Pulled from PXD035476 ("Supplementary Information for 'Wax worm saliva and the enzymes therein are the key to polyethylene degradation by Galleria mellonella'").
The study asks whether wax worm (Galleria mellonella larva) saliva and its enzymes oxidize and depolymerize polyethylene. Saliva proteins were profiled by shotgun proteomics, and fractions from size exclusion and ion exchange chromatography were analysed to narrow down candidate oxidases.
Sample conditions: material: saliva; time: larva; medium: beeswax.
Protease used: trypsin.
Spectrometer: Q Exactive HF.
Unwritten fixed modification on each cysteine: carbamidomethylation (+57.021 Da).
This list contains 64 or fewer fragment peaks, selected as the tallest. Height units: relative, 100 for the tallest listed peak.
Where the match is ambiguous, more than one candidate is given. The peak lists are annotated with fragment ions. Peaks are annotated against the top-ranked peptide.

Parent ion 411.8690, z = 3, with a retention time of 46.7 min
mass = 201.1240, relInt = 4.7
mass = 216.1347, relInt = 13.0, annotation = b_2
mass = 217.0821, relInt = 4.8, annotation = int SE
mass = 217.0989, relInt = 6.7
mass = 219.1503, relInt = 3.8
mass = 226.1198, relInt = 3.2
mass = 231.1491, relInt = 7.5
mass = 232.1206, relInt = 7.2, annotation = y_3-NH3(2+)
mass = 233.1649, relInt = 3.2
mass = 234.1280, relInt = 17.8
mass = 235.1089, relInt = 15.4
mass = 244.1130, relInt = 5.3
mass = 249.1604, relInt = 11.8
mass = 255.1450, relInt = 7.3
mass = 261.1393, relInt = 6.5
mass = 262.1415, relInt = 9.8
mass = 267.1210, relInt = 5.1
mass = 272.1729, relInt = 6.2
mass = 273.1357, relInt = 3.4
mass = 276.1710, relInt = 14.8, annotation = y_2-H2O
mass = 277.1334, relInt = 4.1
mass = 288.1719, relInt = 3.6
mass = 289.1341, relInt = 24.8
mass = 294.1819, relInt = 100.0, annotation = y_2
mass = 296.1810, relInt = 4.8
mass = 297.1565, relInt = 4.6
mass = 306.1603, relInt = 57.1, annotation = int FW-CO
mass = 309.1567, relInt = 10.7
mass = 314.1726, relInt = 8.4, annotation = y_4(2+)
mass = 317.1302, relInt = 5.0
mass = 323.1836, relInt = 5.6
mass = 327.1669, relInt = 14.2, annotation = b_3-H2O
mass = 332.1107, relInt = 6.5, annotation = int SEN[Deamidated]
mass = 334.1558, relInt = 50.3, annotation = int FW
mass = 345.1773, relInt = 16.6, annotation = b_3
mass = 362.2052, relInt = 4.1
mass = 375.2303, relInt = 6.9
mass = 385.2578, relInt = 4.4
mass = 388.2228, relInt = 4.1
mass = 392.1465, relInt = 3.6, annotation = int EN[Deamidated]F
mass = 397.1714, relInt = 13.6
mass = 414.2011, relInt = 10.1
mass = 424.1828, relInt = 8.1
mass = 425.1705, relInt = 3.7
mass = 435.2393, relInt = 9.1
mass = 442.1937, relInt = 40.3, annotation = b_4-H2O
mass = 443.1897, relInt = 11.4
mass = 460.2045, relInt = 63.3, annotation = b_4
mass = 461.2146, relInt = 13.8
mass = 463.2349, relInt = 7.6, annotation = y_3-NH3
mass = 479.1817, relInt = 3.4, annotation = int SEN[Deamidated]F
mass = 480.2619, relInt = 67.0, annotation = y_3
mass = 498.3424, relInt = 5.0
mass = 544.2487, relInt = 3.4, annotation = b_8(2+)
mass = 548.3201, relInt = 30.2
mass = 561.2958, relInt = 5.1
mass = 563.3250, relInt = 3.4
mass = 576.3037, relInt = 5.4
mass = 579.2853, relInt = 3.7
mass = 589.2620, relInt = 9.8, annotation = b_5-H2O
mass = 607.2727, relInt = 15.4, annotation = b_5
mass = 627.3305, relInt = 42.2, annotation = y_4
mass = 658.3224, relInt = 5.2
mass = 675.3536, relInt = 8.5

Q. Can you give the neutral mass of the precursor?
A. First m/z − 1.00728, then × 3: 1232.585 Da.

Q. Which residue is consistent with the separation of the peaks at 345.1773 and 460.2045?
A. A residue mass of 115.0269, that of asparagine (N) with deamidation, matches the observed gap of 115.0272.

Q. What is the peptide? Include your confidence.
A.
1. KSEN[Deamidated]FFWFK (very high, 98%)

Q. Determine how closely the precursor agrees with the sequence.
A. From the calculated m/z, 411.8695, an error of -1.2 ppm follows.

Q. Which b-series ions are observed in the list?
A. b2, b3, b4, b5 and b8.